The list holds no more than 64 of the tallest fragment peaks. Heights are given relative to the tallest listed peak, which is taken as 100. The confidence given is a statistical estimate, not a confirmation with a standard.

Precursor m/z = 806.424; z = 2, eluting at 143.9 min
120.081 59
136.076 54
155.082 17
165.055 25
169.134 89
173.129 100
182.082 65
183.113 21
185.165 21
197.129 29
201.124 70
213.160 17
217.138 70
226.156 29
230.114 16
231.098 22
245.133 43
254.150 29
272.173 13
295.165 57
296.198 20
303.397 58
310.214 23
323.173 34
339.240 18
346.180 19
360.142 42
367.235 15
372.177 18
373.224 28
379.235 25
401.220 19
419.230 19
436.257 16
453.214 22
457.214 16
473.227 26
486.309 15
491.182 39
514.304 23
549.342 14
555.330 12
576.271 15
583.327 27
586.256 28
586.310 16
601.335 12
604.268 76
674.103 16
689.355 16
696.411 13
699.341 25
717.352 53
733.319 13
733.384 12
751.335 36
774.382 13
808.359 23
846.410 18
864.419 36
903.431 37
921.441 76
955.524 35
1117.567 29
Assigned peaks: 120.081: imm. F, 136.076: imm. Y, 182.082: y1, 217.138: a2, 245.133: b2, 254.150: int. GPV, 295.165: y2, 310.214: int. PVL, 346.180: b3, 360.142: int. TEE, 367.235: int. GPVL, 372.177: int. EEI, 401.220: int. FGPV, 457.214: b4-H2O, 473.227: int. TEEI, 491.182: int. MTEE, 576.271: a5, 586.256: b5-H2O, 604.268: b5, 689.355: a6, 699.341: b6-H2O, 717.352: b6, 846.410: b7-H2O, 864.419: b7, 903.431: b8-H2O, 921.441: b8, 1117.567: b10
Match: IMTEEIFGPVLSIY [99%]
Formula: C76H118N14O22S; Theoretical neutral mass: 1610.8266 Da; Matched intensity: 50%; Bond coverage: 9 of 13; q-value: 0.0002; Protein: Multifunctional fusion protein (P5CDh1, Q8T3P0); Taxon: Drosophila melanogaster; Order taken from the database: I1-M2, P9-V10, L11-S12

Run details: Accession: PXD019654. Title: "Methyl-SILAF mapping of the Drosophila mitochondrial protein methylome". The sample was taken from Drosophila melanogaster. For digestion, trypsin was used. Fragmentation mode: HCD.